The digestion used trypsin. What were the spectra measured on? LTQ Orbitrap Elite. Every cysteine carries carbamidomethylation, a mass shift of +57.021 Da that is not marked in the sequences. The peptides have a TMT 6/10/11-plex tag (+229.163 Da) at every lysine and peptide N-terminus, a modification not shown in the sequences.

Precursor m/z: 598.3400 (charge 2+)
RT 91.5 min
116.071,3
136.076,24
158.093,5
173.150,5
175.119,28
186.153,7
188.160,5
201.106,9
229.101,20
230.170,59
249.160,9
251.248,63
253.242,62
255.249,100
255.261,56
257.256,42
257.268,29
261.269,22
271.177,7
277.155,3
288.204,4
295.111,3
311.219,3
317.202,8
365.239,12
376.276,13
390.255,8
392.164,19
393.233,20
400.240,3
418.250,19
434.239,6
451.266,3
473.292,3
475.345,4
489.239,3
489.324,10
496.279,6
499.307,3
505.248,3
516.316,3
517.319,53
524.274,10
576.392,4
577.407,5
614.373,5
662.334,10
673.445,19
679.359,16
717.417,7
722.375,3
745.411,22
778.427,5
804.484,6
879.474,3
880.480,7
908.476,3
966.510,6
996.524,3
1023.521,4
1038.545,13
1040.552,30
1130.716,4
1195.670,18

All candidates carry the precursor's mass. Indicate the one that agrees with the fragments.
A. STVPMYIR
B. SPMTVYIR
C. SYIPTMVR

A, peptide STVPMYIR. Matched b and y fragment ions: 12 for A, 7 for B and 3 for C.

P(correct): 99%
Fragment matches:
175.119  y_1 +R
288.204  y_2 +I
451.266  y_3 +Y
679.359  y_5 +PM
778.427  y_6 +V
879.474  y_7 +T
317.202  b_1 +S
418.250  b_2 +T
517.319  b_3 +V
614.373  b_4 +P
745.411  b_5 +M
908.476  b_6 +Y
158.093  y_1-NH3
271.177  y_2-NH3
434.239  y_3-NH3
662.334  y_5-NH3
400.240  b_2-H2O
499.307  b_3-H2O
390.255  a_2
489.324  a_3
717.417  a_5
880.480  a_6
1195.670  prec
392.164  int. PMY
505.248  int. PMYI
136.076  immonium Y
230.170  cleaved tag